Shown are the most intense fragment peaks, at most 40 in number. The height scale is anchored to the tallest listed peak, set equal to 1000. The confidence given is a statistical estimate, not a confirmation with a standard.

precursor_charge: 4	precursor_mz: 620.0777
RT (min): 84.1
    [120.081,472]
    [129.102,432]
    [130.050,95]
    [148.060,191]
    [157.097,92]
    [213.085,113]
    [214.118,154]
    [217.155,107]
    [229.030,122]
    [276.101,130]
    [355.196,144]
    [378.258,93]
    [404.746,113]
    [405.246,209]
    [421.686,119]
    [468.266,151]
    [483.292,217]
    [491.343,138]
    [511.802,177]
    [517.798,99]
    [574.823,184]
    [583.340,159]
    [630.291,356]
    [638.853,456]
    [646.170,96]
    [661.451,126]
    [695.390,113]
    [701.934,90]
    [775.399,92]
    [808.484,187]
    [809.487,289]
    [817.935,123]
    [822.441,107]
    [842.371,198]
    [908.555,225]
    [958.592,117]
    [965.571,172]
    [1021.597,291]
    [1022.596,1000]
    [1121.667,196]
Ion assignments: 276.101: y2+ | 630.291: y5+ | 842.371: y7+ | 421.686: y7++ | 822.441: b7+ | 468.266: b8++ | 517.798: b9++ | 574.823: b10++ | 638.853: b11++ | 695.390: b12++ | 355.196: int. PEK | 120.081: imm F
Sequences that fit:
1. KIDTHNIIVNQLVFPDPEKPC(+57.02) (confidence 90%)
Modifications: carbamidomethylation on C21
Chemical formula: C111H177N29O33S
Calculated monoisotopic mass: 2476.2784 Da
Precursor mass error: +1.3 ppm
Bonds covered: 9 of 20
Observed mass: 2476.282 Da
Residues whose order the peaks leave open: K1-I7, V13-F14, P15-D16, P17-K19, P20-C21

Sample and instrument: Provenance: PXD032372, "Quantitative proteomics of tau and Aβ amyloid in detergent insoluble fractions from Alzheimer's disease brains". The biological material was derived from Homo sapiens. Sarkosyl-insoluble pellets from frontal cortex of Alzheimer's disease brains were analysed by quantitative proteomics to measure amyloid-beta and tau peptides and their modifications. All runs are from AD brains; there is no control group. Sample conditions: material: frontal cortex; clinical group: Alzheimer's disease. Proteolysis: Lys-N. Acquired on Orbitrap Eclipse with HCD.